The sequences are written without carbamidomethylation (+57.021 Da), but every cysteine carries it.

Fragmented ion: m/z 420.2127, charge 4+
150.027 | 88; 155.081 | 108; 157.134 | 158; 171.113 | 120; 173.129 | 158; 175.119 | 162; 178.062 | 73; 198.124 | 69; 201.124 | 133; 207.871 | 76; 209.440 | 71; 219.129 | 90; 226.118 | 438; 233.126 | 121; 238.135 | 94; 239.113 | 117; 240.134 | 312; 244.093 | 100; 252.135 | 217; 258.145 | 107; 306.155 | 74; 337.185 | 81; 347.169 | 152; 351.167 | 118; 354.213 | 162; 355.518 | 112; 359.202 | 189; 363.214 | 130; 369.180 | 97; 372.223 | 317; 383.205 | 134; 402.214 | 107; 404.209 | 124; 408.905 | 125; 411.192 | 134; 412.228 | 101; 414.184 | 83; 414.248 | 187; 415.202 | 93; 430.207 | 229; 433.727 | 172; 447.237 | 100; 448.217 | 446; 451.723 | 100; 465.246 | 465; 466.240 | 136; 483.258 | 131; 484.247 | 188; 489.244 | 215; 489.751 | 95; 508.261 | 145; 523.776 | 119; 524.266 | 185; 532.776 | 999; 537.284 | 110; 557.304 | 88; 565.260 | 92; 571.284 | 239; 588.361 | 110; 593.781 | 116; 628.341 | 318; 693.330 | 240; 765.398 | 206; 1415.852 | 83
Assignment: EKPQMPTTHAGQPQK (confidence 99%)
Chemical formula: C71H116N22O23S | Calculated monoisotopic mass: 1676.8304 Da | Error: -5.2 ppm | Bonds covered: 9 of 14 | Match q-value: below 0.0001 | Order taken from the database: E1-K2, P3-Q4, G11-Q12, P13-K15
Peaks accounted for: y3 372.223, y5 557.304, y6 628.341, y7 765.398, y7++ 383.205, y8++ 433.727, y9++ 484.247, y10++ 532.776, y10+++ 355.518, b2 258.145, b4 483.258, y3-H2O 354.213, y10-H2O++ 523.776, y10-NH3++ 524.266, b2-H2O 240.134, b3-H2O 337.185, b4-H2O 465.246, b4-H2O++ 233.126, b6-H2O 693.330, b6-H2O++ 347.169, b8-H2O++ 448.217, internal PQ-CO 198.124, internal PQ 226.118, internal TH 239.113

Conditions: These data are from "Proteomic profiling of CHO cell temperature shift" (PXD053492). Material from Cricetulus griseus was analysed. Conditions of this sample: strain: CHO-K1 (monoclonal antibody producing); material: cells; medium: SFM-II; treatment: temperature shift to 31 °C. Digest: trypsin. MS instrument: Orbitrap Eclipse | fragmentation: HCD.